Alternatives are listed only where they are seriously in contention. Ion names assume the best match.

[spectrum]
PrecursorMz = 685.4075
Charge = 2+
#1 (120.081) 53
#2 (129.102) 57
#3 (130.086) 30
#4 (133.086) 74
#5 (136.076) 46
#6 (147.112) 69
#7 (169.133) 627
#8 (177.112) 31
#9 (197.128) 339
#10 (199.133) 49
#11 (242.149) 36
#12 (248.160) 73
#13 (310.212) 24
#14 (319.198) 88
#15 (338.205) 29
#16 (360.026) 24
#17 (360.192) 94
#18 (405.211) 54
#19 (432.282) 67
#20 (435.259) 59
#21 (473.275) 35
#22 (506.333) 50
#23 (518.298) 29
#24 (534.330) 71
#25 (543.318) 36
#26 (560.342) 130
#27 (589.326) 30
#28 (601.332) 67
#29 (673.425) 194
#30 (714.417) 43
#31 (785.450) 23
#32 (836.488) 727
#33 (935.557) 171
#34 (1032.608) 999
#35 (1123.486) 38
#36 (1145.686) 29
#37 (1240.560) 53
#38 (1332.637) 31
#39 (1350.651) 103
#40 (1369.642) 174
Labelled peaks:
y1 147.11
y2 248.16
y3 319.20
y4 432.28
y5 560.34
y6 673.43
y7 836.49
y8 935.56
y9 1032.61
y10 1145.69
b3 338.21
b4 435.26
b5 534.33
y1-H2O 129.10
y1-NH3 130.09
y5-NH3 543.32
a2 197.13
a3 310.21
a5 506.33
internal IQ 242.15
internal PVY 360.19
internal YIQ 405.21
internal LPVY 473.28
internal YIQI 518.30
internal PVYIQ 601.33
internal PVYIQI 714.42
Y immonium 136.08
Peptide call: (-17.03)-QLLPVYIQIATK
Conf.: confident
Modifications: cyclisation to pyroglutamate on the N-terminus; Formula: C66H108N14O17; Error: -0.9 ppm; Cleavages seen: 10 of 11; Neutral mass: 1368.800 Da; Stretches of unproven order: Q1-L2

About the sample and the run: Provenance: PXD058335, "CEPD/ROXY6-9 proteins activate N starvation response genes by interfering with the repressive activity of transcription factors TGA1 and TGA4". The sample was taken from Arabidopsis thaliana. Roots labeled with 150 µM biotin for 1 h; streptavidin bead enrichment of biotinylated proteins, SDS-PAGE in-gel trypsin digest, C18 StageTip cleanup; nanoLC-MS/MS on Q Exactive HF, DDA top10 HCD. Sample conditions: strain: Col-0; material: root; treatment: biotin 150 µM, 1 h; extract: streptavidin pull-down of biotinylated proteins. Digestion protease: trypsin. The instrument used was Q Exactive HF. Fragment m/z values are singly charged equivalents where a charge could be assigned, and as recorded otherwise.